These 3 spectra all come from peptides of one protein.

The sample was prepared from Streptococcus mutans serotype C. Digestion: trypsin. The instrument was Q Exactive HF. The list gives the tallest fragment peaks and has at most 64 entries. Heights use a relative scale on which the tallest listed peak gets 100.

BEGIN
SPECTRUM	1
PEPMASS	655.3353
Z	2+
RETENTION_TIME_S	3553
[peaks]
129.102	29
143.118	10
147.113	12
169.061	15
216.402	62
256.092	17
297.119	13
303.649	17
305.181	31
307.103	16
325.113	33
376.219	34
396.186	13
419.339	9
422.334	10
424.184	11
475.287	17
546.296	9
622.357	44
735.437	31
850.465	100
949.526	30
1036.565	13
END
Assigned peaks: y1 147.113; y3 305.181; y4 376.219; y5 475.287; y6 622.357; y7 735.437; y8 850.465; y9 949.526; y10 1036.565; y1-H2O 129.102; b2-H2O 169.061; b3-H2O 256.092
Proposed sequence: EGSSVDIFVASAK, high, 99%

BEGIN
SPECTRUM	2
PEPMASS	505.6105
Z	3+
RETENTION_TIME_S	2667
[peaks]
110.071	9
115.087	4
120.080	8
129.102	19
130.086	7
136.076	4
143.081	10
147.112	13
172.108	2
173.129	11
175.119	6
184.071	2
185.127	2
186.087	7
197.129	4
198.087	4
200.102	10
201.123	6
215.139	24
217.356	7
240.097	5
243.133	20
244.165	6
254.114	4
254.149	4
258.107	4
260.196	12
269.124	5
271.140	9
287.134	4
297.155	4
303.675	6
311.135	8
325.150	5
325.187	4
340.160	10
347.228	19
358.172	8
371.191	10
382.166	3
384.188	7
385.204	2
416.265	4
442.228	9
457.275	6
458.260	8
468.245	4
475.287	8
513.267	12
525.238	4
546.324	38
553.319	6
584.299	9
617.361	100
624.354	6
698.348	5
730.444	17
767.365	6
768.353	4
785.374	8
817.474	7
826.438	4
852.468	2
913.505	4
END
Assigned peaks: y1 147.112; y2 260.196; y3 347.228; y4 475.287; y5 546.324; y6 617.361; y7 730.444; y8 817.474; b2 243.133; b3 371.191; b4 442.228; b5 513.267; b6 584.299; b7 698.348; b8 785.374; y1-H2O 129.102; y1-NH3 130.086; y4-H2O 457.275; y4-NH3 458.260; y9-H2O 913.505; b8-H2O 767.365; b8-NH3 768.353; a2 215.139; internal AA-CO 115.087; internal AA 143.081; internal QA-CO 172.108; internal SL-CO 173.129; internal LA 185.127; internal AN 186.087; internal QA 200.102; internal SL 201.123; internal EQ-H2O 240.097; internal EQ 258.107; internal AQS-H2O 269.124; internal QAA 271.140; internal AQS 287.134; internal AAQS 358.172
Proposed sequence: LEQAAANSLAAQSLK, high, 99%

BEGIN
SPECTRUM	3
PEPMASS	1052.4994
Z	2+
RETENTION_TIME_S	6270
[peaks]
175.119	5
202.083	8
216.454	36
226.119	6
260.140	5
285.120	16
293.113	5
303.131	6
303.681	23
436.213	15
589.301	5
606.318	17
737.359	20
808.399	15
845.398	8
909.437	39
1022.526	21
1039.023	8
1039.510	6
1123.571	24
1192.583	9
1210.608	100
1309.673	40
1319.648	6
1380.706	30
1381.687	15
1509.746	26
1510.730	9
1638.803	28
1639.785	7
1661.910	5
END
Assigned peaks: y1 175.119; y4 436.213; y6 606.318; y7 737.359; y8 808.399; y9 909.437; y10 1022.526; y11 1123.571; y12 1210.608; y13 1309.673; y14 1380.706; y15 1509.746; y16 1638.803; b2 202.083; b3 303.131; y6-NH3 589.301; y12-H2O 1192.583; b3-H2O 285.120; internal YE 293.113
Proposed sequence: NSTYEEAVSTLTAMGISSSR, high, 99%

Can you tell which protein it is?
Serine/threonine-protein kinase StkP (pknB, A0AAX1K050).

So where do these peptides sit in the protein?
LEQAAANSLAAQSLK (297-311), EGSSVDIFVASAK (423-435), NSTYEEAVSTLTAMGISSSR (513-532).

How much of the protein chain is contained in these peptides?
Coverage = 48/616 residues = 8%.